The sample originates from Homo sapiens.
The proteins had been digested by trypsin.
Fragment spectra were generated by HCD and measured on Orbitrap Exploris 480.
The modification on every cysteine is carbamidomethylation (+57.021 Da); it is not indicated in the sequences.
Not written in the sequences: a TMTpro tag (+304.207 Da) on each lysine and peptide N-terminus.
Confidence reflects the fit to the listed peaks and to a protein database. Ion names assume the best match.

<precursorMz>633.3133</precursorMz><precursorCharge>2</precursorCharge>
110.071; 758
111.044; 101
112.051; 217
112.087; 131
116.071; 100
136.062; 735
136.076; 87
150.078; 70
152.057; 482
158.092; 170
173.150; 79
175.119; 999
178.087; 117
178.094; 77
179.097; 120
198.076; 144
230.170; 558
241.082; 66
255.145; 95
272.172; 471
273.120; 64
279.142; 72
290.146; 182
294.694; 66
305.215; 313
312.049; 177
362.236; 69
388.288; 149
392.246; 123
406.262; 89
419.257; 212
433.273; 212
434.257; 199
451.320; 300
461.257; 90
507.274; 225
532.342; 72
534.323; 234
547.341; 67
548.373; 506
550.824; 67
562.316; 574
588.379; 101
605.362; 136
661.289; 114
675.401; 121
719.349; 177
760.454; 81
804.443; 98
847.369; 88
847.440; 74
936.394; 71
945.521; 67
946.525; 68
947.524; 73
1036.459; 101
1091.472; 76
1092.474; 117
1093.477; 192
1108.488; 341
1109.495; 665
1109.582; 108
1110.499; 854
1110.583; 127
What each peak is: 112.09 -> imm(R-NH3) | 158.09 -> y1-NH3 | 175.12 -> y1 | 273.12 -> y2-NH3 | 290.15 -> y2 | 305.22 -> cleaved tag | 419.26 -> b1 | 661.29 -> y6 | 847.37 -> y7 | 847.44 -> b5
Peptide matches:
* NWGGQEDR (confidence 0.90)
Modifications: only the fixed ones
Molecular formula: C47[13C]7H81N15[15N]2O18
Theoretical neutral mass: 1264.6121 Da
Mass error: -0.0 ppm
Bond coverage: 5 of 7
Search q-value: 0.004
Organism: Homo sapiens
Precursor neutral mass: 1264.612 Da
Residues the ladder does not order: G3-Q5